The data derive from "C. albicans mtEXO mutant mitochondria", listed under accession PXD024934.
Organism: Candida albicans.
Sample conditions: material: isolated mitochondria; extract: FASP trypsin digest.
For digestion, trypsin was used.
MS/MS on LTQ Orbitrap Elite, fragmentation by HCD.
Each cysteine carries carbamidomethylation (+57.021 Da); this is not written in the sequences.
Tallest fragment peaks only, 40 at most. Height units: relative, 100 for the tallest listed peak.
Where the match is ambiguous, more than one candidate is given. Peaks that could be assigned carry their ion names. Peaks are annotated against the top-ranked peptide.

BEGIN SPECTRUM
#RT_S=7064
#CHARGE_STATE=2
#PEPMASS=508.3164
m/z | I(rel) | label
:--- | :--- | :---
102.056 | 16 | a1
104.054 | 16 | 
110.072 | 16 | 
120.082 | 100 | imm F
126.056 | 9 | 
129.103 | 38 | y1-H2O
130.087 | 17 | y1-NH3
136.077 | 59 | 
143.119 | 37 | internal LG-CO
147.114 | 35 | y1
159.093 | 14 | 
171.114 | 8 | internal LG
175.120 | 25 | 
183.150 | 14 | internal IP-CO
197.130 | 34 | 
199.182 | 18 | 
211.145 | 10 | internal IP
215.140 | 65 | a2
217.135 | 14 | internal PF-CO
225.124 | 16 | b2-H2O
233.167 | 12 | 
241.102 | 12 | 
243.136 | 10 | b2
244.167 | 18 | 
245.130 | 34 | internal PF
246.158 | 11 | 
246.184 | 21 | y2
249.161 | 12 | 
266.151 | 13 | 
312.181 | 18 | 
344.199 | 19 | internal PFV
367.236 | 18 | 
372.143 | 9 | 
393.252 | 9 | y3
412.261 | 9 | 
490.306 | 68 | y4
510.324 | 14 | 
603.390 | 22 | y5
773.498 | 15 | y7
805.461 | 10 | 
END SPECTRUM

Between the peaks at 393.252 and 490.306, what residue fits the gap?
The difference is 97.054, which corresponds to proline (P), residue mass 97.053.

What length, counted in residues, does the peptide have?
9 residues in total.

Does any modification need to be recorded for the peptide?
No, none.

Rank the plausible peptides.
* ELGIIPFVK (secure, 99%)